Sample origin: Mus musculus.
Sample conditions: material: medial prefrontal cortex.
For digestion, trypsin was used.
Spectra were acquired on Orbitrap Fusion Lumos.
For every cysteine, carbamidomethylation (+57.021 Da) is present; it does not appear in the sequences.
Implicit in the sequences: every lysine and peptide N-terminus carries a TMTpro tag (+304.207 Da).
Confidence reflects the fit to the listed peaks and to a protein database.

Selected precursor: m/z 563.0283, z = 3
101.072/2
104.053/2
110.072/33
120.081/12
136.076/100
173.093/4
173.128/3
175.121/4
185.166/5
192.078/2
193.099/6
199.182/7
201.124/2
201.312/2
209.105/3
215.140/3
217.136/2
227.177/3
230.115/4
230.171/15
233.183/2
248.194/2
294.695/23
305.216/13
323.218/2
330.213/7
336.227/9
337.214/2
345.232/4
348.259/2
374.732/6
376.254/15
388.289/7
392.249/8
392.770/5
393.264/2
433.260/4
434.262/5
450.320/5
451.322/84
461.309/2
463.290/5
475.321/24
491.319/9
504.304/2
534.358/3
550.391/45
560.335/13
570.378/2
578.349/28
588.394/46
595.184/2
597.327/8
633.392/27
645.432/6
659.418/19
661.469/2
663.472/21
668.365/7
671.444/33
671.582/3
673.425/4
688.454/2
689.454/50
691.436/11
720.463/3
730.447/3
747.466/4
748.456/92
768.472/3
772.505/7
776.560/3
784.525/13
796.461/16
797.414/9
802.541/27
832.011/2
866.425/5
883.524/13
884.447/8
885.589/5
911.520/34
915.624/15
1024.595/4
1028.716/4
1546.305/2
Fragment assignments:
451.322  y1 +K
550.391  y2 +V
663.472  y3 +L
776.560  y4 +L
392.249  b1 +S
491.319  b2 +V
578.349  b3 +S
691.436  b4 +I
748.456  b5 +G
911.520  b6 +Y
1024.595  b7 +L
560.335  b3-H2O
673.425  b4-H2O
730.447  b5-H2O
720.463  a5
883.524  a6
173.128  int SI-CO
199.182  int LL-CO
201.124  int SI
227.177  int LL
136.076  Imm-Y
305.216  cleaved tag
Peptide call: SVSIGYLLVK
Probability: 0.99
Next best: n/a
Mods: only the fixed ones
Elemental formula: C67[13C]14H137N13[15N]4O20
Calculated monoisotopic mass: 1686.0577 Da
Error: +3.2 ppm
Explained intensity: 47%
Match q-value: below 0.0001
Organism: Mus musculus
Neutral mass: 1686.063 Da
Likely also present: AVLTILLAHK (3+), giving b2 475.321, y3 659.418, b4 689.454, y4 772.505, b5 802.541, y5 885.589, b6 915.624